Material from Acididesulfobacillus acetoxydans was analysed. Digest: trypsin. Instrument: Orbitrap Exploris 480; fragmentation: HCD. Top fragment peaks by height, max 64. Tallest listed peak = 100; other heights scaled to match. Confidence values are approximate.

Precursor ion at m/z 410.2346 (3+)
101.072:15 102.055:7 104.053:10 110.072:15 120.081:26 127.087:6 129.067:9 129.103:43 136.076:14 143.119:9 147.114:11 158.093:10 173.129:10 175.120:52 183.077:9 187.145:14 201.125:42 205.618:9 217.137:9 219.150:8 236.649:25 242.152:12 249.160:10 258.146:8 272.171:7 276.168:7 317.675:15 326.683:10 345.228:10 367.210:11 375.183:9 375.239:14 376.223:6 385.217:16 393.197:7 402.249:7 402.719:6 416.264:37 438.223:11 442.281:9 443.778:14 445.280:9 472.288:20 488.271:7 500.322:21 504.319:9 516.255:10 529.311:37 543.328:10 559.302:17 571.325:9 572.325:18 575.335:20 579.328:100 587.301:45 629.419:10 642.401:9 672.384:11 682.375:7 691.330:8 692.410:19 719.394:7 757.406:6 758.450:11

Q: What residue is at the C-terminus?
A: R, that is, arginine.

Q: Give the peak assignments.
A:
175.12	y1
276.17	y2
375.24	y3
472.29	y4
236.65	y4^2
529.31	y5
642.40	y6
385.22	b3
516.26	b4
587.30	b5
757.41	b7
158.09	y1-NH3
367.21	b3-H2O
682.38	b6-H2O
559.30	a5
102.06	imm(E)
104.05	imm(M)

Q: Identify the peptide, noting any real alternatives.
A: RVEMALGPVTR [99%]
Another precursor seems to contribute: GAIYAGIR, charge 2, m/z 410.74; its peaks: b2 129.07, b3 242.15, y3 345.23, y4 416.26, y5 579.33, y6 692.41